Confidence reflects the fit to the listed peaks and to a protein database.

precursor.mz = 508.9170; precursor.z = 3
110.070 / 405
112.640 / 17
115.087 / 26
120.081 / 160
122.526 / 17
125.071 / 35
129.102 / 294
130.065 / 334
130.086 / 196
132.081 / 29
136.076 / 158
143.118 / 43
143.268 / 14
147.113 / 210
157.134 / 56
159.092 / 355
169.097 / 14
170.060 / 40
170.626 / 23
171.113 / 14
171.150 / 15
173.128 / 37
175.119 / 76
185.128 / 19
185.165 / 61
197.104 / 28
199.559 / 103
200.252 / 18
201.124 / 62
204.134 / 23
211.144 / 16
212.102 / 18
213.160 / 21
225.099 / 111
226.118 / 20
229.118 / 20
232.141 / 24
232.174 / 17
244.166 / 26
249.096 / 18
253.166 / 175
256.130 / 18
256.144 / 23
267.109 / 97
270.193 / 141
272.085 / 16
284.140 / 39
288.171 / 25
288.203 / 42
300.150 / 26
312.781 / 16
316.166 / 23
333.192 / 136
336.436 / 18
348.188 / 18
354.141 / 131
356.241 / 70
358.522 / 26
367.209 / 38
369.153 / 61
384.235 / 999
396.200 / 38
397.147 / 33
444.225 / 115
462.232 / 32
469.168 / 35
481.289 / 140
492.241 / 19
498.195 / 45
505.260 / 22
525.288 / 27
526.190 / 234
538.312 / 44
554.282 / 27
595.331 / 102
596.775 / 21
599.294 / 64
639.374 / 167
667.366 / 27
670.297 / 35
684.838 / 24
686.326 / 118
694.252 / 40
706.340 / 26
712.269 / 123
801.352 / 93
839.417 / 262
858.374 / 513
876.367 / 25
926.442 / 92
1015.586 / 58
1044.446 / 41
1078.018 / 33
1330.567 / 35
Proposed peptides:
* LRNPWGDSHEWK, probability 99%
Calculated mass: 1523.7270 Da
Mass error: +1.4 ppm
Share of listed intensity explained: 67%
Bonds covered: 10 of 11
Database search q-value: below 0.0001
Measured neutral mass: 1523.729 Da
Explained peaks: 147.113: y1, 333.192: y2, 462.232: y3, 599.294: y4, 300.150: y4^2+, 686.326: y5, 801.352: y6, 858.374: y7, 1044.446: y8, 270.193: b2, 384.235: b3, 481.289: b4, 667.366: b5, 839.417: b7, 926.442: b8, 596.775: b10^2+, 129.102: y1-18, 130.086: y1-17, 316.166: y2-17, 444.225: y3-18, 253.166: b2-17, 367.209: b3-17, 232.141: b4-18^2+, 356.241: a3, 639.374: a5, 197.104: internal SH-28, 212.102: internal NP, 225.099: internal SH, 249.096: internal HE-18, 256.144: internal PW-28, 267.109: internal HE, 284.140: internal PW, 354.141: internal SHE, 397.147: internal GDSH, 469.168: internal DSHE, 554.282: internal RNPW, 110.070: imm(H), 159.092: imm(W)

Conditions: The sample analysed here came from Schistosoma mansoni. Conditions of this sample: material: esophageal fragment; time: adult, 45 days after mouse infection. For digestion, trypsin was used.